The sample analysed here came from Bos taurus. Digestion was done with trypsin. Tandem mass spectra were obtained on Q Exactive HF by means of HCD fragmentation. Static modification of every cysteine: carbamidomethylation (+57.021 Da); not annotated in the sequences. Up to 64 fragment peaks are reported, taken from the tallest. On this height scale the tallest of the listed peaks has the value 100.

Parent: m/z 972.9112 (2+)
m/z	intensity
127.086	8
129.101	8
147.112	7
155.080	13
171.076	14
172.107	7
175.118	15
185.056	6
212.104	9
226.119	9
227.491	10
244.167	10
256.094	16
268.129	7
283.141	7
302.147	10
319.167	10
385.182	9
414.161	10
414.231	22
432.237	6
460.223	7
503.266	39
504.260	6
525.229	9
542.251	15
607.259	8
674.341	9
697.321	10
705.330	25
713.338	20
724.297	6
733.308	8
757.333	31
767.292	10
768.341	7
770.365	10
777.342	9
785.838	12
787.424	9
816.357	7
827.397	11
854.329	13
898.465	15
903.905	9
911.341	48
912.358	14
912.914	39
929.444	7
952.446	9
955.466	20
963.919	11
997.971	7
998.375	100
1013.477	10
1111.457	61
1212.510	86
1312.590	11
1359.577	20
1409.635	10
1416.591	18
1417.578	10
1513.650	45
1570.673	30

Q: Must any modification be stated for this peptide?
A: No, none.

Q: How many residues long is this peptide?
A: A total of 19 residues.

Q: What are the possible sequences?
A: DSATGPGFTLSGSCCQGSR, 99%

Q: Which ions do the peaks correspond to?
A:
int GP-CO	127.086
int GP	155.080
y1	175.118
b2-H2O	185.056
int GPG	212.104
b3-H2O	256.094
y3-NH3	302.147
y3	319.167
b5-H2O	414.161
y5	607.259
b8	733.308
y14²⁺	757.333
y6	767.292
y15²⁺	785.838
b9-H2O	816.357
y7	854.329
y8	911.341
b10-H2O	929.444
y9	998.375
y10	1111.457
y11	1212.510
y12	1359.577
y13	1416.591
y14	1513.650
y15	1570.673

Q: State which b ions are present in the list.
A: b8.

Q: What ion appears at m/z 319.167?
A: m/z 319.167 is y3: the last 3 residues (GSR), charge 1+.

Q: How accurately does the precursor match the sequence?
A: The m/z should be 972.9124 in theory, so the error is -1.2 ppm.